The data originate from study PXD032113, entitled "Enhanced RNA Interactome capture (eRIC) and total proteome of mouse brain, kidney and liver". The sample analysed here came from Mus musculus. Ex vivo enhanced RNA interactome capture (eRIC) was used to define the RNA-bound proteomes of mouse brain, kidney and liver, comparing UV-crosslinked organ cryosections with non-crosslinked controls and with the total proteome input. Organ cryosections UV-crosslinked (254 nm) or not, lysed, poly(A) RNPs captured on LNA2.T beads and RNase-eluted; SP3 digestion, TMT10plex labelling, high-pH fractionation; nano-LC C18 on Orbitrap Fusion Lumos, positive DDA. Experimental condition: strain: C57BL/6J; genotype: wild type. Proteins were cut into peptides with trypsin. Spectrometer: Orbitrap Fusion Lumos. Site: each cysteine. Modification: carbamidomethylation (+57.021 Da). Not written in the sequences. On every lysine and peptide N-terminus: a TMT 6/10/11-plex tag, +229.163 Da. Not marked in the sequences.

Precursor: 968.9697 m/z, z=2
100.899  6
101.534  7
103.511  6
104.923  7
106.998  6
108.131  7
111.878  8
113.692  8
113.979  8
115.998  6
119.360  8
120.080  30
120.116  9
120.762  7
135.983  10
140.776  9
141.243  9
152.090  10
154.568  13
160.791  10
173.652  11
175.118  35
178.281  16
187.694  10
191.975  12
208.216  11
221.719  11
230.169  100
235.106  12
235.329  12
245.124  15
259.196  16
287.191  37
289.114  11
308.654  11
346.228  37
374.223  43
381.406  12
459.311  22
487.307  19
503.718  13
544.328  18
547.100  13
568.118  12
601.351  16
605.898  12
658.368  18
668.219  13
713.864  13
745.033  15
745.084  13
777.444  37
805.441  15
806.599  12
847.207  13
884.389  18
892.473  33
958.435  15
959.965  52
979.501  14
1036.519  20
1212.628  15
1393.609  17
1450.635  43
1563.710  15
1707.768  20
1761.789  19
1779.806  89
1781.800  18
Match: GSLGGGFSSGGFSGGSFSR
Confidence: confident
Could also be: none close
Monoisotopic mass: 1935.9278 Da; Explained intensity: 56%; Bond coverage: 11 of 18; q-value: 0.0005; Protein's organism: Homo sapiens
Labelled peaks:
- y1, 175.118
- y10, 958.435
- y15, 1393.609
- y16, 1450.635
- y17, 1563.710
- b1, 287.191
- b2, 374.223
- b3, 487.307
- b4, 544.328
- b5, 601.351
- b6, 658.368
- b7, 805.441
- b8, 892.473
- b9, 979.501
- b10, 1036.519
- y2-NH3, 245.124
- y9-NH3, 884.389
- a1, 259.196
- a2, 346.228
- a3, 459.311
- a7, 777.444
- precursor-H2O++, 959.965
- int(FS), 235.106
- int(SSGG), 289.114
- immonium F, 120.080
- tag ion, 230.169